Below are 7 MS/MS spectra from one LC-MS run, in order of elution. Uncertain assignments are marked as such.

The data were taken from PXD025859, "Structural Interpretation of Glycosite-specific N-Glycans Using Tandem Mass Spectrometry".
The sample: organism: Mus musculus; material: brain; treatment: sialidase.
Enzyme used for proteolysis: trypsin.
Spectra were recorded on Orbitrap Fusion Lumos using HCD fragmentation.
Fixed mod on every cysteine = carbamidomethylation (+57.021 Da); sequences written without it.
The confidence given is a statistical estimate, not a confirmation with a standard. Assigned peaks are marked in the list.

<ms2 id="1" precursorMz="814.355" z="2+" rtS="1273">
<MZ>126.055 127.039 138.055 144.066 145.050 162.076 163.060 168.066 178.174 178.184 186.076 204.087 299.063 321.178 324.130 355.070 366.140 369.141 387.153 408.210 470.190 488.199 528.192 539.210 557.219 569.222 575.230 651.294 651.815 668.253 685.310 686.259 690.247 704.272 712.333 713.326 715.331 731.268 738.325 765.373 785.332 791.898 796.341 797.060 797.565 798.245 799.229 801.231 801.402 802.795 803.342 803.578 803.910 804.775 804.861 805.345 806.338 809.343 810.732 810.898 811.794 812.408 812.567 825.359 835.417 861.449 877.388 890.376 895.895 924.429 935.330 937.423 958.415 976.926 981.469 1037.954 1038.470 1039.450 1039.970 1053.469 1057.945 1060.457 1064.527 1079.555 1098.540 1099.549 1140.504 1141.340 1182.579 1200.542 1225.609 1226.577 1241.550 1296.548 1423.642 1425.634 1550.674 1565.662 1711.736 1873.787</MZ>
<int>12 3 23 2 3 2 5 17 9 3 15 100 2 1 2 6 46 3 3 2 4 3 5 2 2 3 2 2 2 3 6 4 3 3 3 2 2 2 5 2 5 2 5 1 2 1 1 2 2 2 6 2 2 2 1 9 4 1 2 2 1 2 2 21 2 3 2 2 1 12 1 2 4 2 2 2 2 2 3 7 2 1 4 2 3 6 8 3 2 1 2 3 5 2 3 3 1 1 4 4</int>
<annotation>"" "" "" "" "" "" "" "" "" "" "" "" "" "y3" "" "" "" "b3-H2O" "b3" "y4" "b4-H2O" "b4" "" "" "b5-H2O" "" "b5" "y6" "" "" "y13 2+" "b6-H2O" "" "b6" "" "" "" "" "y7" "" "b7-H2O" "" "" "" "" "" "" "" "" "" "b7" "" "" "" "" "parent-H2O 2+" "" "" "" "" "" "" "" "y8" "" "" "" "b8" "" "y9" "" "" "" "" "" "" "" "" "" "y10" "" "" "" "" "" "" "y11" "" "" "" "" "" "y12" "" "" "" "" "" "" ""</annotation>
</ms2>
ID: EEQTSEVSSNQ[Deamidated]SSSK
Estimated probability: 70%
Next best: EEQTSEVSSN[Deamidated]QSSSK (confidence 25%)

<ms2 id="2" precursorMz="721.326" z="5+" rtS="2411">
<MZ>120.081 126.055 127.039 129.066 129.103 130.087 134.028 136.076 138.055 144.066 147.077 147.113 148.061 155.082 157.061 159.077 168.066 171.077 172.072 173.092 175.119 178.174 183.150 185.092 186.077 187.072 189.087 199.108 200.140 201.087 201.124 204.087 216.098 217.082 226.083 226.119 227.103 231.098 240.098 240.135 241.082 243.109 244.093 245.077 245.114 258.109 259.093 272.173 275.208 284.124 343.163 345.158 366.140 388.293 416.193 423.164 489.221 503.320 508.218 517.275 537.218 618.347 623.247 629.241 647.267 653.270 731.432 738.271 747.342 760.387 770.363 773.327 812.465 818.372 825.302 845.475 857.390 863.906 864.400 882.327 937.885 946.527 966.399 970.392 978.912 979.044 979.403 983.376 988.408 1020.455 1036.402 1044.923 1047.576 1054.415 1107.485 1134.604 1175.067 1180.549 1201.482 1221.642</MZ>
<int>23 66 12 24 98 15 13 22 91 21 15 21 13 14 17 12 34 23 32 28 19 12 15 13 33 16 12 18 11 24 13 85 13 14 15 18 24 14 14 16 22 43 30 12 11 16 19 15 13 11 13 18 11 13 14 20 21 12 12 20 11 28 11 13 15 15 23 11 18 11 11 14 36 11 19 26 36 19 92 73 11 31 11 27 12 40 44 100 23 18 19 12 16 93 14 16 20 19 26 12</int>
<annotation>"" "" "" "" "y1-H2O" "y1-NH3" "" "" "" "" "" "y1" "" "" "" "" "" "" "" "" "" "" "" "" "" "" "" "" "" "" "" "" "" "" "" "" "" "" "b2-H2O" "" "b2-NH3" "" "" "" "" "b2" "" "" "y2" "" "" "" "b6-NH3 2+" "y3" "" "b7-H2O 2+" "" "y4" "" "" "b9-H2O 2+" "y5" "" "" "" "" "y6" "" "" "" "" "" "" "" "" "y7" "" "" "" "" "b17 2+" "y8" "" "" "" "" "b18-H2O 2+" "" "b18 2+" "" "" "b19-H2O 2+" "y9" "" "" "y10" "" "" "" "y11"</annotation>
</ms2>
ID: EQHQ[Deamidated]HSDLDSNQ[Deamidated]THSAGTMTSSSSTTNIDDLKK
Estimated probability: 25%
Next best: EQHQHSDLDSN[Deamidated]Q[Deamidated]THSAGTMTSSSSTTNIDDLKK (confidence 25%); EQHQ[Deamidated]HSDLDSN[Deamidated]QTHSAGTMTSSSSTTNIDDLKK (confidence 20%); EQ[Deamidated]HQHSDLDSNQ[Deamidated]THSAGTMTSSSSTTNIDDLKK (confidence 5%)

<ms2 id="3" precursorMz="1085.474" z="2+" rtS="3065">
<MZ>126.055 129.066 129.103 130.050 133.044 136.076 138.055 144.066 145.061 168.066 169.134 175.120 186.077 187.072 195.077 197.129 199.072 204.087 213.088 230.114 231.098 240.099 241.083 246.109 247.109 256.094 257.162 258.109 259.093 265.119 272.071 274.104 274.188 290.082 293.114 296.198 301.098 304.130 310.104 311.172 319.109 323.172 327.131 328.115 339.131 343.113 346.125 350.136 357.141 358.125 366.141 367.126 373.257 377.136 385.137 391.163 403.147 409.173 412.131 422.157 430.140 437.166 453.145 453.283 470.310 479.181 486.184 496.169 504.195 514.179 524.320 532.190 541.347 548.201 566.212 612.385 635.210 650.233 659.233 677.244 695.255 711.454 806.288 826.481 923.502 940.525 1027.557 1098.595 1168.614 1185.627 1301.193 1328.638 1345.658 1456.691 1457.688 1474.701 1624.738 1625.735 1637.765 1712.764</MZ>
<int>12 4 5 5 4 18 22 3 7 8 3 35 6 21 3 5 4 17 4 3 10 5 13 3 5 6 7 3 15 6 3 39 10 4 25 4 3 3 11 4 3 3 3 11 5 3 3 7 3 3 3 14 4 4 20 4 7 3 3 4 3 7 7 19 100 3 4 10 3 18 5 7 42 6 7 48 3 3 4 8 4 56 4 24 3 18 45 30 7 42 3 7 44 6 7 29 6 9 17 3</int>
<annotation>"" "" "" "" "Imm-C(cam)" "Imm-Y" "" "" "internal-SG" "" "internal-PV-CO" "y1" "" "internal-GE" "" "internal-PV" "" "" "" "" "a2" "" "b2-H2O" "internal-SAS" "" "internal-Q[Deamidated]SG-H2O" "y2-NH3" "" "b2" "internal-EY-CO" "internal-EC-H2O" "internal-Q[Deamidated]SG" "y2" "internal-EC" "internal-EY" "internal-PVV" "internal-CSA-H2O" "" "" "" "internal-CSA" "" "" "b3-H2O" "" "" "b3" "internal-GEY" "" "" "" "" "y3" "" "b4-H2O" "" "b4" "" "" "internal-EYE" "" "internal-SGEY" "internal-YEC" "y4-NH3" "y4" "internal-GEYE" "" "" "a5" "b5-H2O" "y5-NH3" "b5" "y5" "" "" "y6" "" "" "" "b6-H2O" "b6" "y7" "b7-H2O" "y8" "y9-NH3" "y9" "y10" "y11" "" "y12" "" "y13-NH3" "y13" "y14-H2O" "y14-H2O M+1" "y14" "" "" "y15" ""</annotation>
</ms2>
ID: EQ[Deamidated]SGEYECSASNDVAAPVVR selected as M+1
Estimated probability: 90%
Share of listed intensity explained: 79%

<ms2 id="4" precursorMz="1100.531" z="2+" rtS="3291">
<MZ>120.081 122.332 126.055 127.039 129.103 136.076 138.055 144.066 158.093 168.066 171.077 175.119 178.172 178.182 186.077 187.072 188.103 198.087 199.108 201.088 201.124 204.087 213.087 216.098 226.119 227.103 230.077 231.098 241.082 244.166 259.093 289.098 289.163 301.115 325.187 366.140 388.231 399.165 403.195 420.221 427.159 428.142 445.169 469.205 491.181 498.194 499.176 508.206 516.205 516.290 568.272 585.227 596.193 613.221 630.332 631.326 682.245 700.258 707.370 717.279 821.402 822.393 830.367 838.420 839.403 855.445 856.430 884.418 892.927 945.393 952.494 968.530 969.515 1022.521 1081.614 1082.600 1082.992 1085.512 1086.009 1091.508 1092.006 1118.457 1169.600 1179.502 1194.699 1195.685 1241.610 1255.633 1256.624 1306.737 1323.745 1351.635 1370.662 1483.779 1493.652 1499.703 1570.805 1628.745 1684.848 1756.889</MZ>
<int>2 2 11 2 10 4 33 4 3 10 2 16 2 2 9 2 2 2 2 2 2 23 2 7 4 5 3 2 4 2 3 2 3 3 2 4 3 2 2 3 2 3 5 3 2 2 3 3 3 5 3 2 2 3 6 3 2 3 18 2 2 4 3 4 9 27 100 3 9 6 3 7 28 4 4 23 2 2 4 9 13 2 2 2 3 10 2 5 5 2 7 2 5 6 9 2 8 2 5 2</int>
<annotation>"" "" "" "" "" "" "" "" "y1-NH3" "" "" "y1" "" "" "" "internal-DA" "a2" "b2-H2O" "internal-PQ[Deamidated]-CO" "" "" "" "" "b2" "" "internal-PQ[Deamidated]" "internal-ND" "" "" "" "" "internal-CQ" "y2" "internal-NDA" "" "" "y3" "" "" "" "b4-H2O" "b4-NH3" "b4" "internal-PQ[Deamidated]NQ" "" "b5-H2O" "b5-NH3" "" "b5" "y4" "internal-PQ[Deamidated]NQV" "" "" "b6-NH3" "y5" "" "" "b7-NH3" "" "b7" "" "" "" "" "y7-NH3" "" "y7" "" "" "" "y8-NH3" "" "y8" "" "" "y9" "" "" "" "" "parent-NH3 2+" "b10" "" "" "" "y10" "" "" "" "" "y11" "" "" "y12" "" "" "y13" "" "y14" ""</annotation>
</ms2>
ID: NTNDANSCQIIIPQ[Deamidated]NQVNR
Estimated probability: 85%
Next best: NTNDANSCQIIIPQN[Deamidated]QVNR (confidence 10%)
Share of listed intensity explained: 50%

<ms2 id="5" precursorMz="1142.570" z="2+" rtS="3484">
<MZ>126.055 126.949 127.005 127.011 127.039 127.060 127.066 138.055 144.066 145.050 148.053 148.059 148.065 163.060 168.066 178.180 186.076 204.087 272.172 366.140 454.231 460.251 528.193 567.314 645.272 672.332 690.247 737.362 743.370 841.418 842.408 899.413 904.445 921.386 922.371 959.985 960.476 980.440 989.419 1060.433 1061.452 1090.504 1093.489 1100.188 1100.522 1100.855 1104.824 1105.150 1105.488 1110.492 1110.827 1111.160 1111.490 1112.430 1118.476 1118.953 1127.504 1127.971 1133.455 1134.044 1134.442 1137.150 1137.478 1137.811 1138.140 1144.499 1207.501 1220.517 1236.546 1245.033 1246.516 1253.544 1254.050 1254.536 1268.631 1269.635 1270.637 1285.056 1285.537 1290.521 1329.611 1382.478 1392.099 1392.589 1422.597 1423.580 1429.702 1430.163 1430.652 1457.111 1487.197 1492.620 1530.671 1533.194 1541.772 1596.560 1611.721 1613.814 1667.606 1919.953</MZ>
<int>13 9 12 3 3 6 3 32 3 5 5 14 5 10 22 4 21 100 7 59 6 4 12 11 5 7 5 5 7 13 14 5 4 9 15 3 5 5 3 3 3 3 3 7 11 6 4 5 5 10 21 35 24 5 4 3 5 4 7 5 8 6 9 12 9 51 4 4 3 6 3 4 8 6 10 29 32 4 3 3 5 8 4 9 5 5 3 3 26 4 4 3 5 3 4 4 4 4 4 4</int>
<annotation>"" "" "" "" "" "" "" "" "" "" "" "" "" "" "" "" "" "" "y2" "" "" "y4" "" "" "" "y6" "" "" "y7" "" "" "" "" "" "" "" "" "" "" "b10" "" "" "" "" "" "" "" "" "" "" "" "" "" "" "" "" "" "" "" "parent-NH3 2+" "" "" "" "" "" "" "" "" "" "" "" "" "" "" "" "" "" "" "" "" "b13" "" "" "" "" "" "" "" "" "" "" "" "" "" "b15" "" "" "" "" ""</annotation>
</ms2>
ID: SGYQQ[Deamidated]AASEHGLVVIAPDTSPR
Estimated probability: 15%
Next best: SGYQ[Deamidated]QAASEHGLVVIAPDTSPR (confidence 10%)

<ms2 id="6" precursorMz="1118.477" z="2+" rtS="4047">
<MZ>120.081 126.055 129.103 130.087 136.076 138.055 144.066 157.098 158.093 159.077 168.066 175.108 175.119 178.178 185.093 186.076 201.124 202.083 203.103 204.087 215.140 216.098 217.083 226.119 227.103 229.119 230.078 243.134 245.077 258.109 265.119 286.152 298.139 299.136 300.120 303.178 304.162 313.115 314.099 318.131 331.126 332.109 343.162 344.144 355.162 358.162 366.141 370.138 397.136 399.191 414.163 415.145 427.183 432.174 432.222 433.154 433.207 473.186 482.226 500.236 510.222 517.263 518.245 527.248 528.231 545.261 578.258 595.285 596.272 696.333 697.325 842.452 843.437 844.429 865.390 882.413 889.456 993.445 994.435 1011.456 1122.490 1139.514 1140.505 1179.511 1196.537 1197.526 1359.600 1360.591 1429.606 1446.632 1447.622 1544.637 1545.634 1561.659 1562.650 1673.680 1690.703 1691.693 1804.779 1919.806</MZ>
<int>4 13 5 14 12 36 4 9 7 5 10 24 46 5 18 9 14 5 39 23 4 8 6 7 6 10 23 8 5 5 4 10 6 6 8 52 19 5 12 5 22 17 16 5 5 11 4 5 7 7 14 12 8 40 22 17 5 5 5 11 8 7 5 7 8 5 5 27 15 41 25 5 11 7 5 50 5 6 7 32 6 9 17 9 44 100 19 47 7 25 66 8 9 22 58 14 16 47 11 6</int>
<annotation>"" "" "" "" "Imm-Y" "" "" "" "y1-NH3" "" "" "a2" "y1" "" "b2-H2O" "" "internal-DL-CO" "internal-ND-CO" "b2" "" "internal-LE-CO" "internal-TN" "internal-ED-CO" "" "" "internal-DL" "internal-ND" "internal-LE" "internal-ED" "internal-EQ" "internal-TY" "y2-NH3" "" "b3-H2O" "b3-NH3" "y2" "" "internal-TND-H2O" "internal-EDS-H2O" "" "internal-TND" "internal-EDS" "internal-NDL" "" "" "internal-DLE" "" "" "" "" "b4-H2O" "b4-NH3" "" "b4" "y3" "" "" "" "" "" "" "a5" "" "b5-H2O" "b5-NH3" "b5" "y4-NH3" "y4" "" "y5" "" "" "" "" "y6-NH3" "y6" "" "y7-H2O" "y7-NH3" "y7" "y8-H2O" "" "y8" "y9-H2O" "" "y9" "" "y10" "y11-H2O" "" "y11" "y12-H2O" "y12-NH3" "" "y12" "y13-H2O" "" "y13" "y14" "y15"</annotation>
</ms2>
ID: TTNDLEDSYGQ[Deamidated]EWTYEQR
Estimated probability: 90%
Share of listed intensity explained: 70%

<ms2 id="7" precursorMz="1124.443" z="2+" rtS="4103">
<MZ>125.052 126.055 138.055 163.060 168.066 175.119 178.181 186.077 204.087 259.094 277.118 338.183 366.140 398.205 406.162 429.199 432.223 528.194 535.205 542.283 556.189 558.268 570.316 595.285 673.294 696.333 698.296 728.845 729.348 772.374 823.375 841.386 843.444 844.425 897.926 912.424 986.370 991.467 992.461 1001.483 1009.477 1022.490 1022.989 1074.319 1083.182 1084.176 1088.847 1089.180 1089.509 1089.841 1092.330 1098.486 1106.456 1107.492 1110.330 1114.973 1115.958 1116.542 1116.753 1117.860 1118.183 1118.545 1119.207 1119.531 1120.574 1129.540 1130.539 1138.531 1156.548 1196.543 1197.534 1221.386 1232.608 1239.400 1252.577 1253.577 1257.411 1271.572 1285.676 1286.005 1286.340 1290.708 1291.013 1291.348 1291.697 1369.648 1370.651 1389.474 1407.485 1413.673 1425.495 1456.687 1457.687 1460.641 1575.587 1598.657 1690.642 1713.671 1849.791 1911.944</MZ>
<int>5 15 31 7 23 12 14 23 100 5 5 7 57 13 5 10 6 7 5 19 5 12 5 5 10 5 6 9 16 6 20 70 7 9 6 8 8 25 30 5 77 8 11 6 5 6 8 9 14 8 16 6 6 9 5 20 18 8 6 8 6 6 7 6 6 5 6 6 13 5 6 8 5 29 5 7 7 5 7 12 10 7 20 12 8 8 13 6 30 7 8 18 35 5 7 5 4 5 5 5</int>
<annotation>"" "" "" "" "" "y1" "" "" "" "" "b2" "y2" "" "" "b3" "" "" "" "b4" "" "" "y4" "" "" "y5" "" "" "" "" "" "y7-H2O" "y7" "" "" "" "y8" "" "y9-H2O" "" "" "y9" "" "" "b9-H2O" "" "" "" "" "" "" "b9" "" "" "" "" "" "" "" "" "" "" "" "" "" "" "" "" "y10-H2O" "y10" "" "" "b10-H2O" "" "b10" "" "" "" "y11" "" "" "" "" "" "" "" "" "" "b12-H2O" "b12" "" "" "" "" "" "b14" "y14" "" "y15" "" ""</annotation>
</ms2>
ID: FEEEDDD[Dehydrated]DDFPAPADGYYR
Estimated probability: 25%
Next best: FEEEDD[Dehydrated]DDDFPAPADGYYR (confidence 25%); FEEEDDDD[Dehydrated]DFPAPADGYYR (confidence 25%); FEEED[Dehydrated]DDDDFPAPADGYYR (confidence 5%)